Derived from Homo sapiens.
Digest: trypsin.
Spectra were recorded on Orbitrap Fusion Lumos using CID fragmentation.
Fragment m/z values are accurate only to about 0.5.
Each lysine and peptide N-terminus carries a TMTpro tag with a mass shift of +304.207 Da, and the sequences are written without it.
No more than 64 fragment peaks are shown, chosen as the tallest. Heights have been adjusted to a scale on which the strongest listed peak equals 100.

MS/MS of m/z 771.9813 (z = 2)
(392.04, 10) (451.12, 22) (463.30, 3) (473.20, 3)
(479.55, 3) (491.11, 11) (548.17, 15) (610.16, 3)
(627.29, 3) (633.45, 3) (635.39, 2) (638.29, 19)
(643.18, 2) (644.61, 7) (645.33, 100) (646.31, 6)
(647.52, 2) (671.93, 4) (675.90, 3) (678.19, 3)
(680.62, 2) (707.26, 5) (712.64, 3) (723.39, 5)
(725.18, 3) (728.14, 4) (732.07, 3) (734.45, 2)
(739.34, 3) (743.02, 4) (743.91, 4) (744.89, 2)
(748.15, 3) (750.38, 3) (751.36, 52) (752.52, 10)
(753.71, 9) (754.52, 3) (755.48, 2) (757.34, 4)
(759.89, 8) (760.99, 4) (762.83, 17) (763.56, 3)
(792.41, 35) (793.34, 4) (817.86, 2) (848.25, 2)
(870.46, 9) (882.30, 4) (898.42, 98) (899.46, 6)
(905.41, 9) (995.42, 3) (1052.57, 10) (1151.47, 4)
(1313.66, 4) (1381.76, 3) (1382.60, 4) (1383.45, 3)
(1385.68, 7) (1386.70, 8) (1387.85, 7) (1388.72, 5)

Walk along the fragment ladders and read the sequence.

Converting the precursor at m/z 771.9813 (2+) to neutral mass gives 1541.948 Da.

y series, reading in from the C-terminus, initial value water plus a proton (19.018):
y1 451.12: +432.10 = K(+304.21)
y2 548.17: +97.05 = P
y3 645.33: +97.16 = P
y4 792.41: +147.08 = F
y5 905.41: +113.00 = L/I
y6 1052.57: +147.16 = F
Taking the last y ion from MH+ leaves 490.39 = possibly W, or A + D, or E + G, or S + V, after taking off the terminal +304.21 (order not shown)

b fragments, read from the N-terminus, starting with one proton (1.007):
b1 392.04: +391.03 = S with the terminal +304.21
b2 491.11: +99.07 = V
b3 638.29: +147.18 = F
b4 751.36: +113.07 = L/I
b5 898.42: +147.06 = F
b6 995.42: +97.00 = P
MH+ - H2O - last b ion: 529.52 = possibly K(+304.21) + P (order not shown)

Assigned peptide SVFIFPPK, theoretical mass 1541.947 Da. Note that the steps do not separate L from I.

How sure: 95%
Fragment ions:
645.33,y3
898.42,b5
751.36,b4
792.41,y4
451.12,y1
638.29,b3
762.83,p-H2O^2
548.17,y2
491.11,b2
1052.57,y6
392.04,b1
752.52,b4 M+1
870.46,a5
905.41,y5
899.46,b5 M+1
646.31,y3 M+1
723.39,a4
793.34,y4 M+1
627.29,y3-H2O
995.42,b6
473.20,b2-H2O
463.30,a2